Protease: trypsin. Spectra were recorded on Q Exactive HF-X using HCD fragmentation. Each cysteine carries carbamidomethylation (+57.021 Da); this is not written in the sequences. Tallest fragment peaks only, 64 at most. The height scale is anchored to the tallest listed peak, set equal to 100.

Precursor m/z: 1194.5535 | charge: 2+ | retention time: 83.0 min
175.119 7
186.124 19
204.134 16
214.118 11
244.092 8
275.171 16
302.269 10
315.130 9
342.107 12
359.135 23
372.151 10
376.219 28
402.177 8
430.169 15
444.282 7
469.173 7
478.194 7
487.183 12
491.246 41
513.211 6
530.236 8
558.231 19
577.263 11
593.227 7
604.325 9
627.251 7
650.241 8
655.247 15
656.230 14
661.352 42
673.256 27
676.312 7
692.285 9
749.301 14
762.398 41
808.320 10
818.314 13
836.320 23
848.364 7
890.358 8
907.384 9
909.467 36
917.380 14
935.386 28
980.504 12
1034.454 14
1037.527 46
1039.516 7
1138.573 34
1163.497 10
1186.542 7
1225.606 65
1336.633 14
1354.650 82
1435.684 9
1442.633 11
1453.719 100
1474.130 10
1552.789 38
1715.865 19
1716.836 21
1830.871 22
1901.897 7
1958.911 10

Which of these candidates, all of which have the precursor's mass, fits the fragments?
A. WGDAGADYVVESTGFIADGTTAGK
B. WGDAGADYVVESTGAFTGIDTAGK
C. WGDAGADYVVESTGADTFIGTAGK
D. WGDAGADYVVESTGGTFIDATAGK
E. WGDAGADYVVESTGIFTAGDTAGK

WGDAGADYVVESTGAFTGIDTAGK, candidate B. Ion matches (b and y): 22 for A, 25 for B, 23 for C, 22 for D and 23 for E.

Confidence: 0.95
Peak identities: 186.12 = y2-H2O | 204.13 = y2 | 244.09 = int. GDA | 275.17 = y3 | 315.13 = int. DAGA | 359.14 = b3 | 376.22 = y4 | 402.18 = a4 | 430.17 = b4 | 491.25 = y5 | 530.24 = a6 | 558.23 = b6 | 604.33 = y6 | 655.25 = b7-H2O | 661.35 = y7 | 673.26 = b7 | 762.40 = y8 | 808.32 = a8 | 818.31 = b8-H2O | 836.32 = b8 | 909.47 = y9 | 917.38 = b9-H2O | 935.39 = b9 | 980.50 = y10 | 1034.45 = b10 | 1037.53 = y11 | 1138.57 = y12 | 1163.50 = b11 | 1225.61 = y13 | 1336.63 = y14-H2O | 1354.65 = y14 | 1453.72 = y15 | 1552.79 = y16 | 1830.87 = y18 | 1901.90 = y19